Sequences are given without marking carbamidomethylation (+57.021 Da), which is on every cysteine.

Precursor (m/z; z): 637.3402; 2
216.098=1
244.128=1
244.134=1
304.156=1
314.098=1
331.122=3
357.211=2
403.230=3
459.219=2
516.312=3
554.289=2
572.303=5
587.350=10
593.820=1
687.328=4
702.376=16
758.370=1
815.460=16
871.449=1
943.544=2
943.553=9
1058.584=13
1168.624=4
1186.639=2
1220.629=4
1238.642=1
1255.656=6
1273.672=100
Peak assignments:
- y3 +VER, 403.230
- y4 +I, 516.312
- y5 +A, 587.350
- y6 +D, 702.376
- y7 +L, 815.460
- y8 +K, 943.553
- y9 +D, 1058.584
- y10 +Q, 1186.639
- y10++, 593.820
- b2 +SQ, 216.098
- b3 +D, 331.122
- b4 +K, 459.219
- b5 +L, 572.303
- b6 +D, 687.328
- b7 +A, 758.370
- b8 +I, 871.449
- y10-H2O, 1168.624
- b3-NH3, 314.098
- b5-H2O, 554.289
- prec, 1273.672
- internal DK, 244.128
- internal DKL, 357.211
Proposed sequence: SQDKLDAIVER
Estimated confidence: firm
PTMs: none
Molecular formula: C53H92N16O20
Theoretical neutral mass: 1272.6674 Da
Bonds covered: 8 of 10
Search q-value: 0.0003
From protein: Malate dehydrogenase (mdh, B8GVT2)
Protein positions: 204-214
Precursor neutral mass: 1272.666 Da
Stretches of unproven order: V9-R11

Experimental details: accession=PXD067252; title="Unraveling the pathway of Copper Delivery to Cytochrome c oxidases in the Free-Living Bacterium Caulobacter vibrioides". Taxon: Caulobacter vibrioides NA1000. Recorded for this sample: strain: NA1000; material: whole cells. Enzyme: trypsin. For these measurements the instrument was timsTOF Pro.